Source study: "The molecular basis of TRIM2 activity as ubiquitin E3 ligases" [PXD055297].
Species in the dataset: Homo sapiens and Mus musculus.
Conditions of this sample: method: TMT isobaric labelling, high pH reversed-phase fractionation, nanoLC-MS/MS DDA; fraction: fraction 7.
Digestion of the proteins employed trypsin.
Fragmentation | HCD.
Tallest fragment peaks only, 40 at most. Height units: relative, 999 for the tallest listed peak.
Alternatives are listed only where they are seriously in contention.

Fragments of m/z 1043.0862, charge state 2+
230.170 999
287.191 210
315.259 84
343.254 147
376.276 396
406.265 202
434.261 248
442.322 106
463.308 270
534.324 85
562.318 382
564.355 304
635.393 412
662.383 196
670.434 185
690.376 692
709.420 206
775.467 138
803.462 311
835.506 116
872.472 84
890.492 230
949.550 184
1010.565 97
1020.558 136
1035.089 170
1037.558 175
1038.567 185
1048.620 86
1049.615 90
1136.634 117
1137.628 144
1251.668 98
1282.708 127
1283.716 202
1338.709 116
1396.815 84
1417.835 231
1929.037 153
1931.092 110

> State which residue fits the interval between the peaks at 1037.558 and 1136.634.
Spacing 99.076 -> valine (V), residue mass 99.068.

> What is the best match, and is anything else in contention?
[TMT6plex]-GFQQISFVNSIATSK[TMT6plex]
Reliability: 99%

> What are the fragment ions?
230.170 → tag ion
287.191 → b1
376.276 → y1
406.265 → a2
434.261 → b2
463.308 → y2
534.324 → a3
562.318 → b3
564.355 → y3
635.393 → y4
662.383 → a4
690.376 → b4
775.467 → a5
803.462 → b5
835.506 → y6
890.492 → b6
949.550 → y7
1037.558 → b7
1038.567 → b7 isotope
1048.620 → y8
1049.615 → y8 isotope
1136.634 → b8
1137.628 → b8 isotope
1282.708 → y10

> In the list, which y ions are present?
y1, y2, y3, y4, y6, y7, y8 and y10.

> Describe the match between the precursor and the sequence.
Theory gives m/z 1043.0909; the error is then -4.5 ppm.

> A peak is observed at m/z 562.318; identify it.
m/z 562.318 represents b3, namely the first 3 residues (GFQ), charge 1+.

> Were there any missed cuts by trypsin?
There are none.